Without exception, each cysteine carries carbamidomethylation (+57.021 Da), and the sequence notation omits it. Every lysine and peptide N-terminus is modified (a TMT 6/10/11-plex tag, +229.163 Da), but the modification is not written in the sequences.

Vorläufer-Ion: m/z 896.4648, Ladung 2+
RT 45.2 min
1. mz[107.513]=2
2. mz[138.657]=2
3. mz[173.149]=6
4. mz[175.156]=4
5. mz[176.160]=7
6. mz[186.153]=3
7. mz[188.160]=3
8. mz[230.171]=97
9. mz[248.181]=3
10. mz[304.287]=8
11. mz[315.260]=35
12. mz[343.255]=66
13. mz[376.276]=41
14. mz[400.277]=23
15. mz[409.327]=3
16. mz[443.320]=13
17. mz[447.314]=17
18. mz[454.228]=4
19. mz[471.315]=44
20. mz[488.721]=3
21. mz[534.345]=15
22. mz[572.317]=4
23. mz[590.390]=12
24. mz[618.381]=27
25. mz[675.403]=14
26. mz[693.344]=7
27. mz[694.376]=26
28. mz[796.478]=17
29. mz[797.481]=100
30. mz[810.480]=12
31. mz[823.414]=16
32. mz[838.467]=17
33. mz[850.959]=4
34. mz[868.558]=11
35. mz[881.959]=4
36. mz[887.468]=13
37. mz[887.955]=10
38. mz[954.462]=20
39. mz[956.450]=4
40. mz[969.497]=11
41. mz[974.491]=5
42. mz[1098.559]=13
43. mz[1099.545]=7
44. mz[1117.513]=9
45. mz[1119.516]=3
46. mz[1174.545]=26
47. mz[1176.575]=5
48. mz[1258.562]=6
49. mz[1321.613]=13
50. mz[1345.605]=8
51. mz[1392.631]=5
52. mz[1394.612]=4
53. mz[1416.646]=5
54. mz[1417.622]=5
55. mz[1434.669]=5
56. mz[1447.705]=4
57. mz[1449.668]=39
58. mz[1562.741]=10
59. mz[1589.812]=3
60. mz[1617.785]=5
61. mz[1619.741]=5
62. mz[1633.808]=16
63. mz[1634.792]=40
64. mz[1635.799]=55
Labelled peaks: y1 (376.276), y2 (447.314), y3 (534.345), y4 (694.376), y5 (823.414), y6 (954.462), y7 (1117.513), y8 (1174.545), y9 (1321.613), y10 (1392.631), y11 (1449.668), b1 (343.255), b2 (400.277), b3 (471.315), b4 (618.381), b5 (675.403), b6 (838.467), b7 (969.497), b8 (1098.559), b9 (1258.562), b10 (1345.605), b11 (1416.646), a1 (315.260), a3 (443.320), a4 (590.390), precursor-H2O^2+ (887.468), precursor-NH3^2+ (887.955), whole tag (230.171)
Ranked matches:
  IGAFGYMECSAK: very strong, 99%
Calculated monoisotopic mass: 1790.9101 Da
Precursor error: +2.8 ppm
Explained intensity: 63%
Bonds covered: 11 of 11
From protein: Transforming protein RhoA (Rhoa, P61589)
Position in protein: 151-162
Organism: Rattus norvegicus
Precursor neutral mass: 1790.915 Da
Stretches of unproven order: none

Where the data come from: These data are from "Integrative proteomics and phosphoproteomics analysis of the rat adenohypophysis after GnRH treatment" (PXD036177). The sample was obtained from Rattus norvegicus. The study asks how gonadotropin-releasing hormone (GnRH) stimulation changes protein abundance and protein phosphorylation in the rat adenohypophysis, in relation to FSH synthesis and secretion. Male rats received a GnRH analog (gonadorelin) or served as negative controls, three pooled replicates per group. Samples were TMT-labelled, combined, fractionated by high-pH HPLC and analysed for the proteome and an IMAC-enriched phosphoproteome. Sample conditions: material: adenohypophysis; multiplexed conditions: negative control and GnRH (gonadorelin) treated. Proteins were proteolysed with trypsin. Setup: Q Exactive HF, HCD.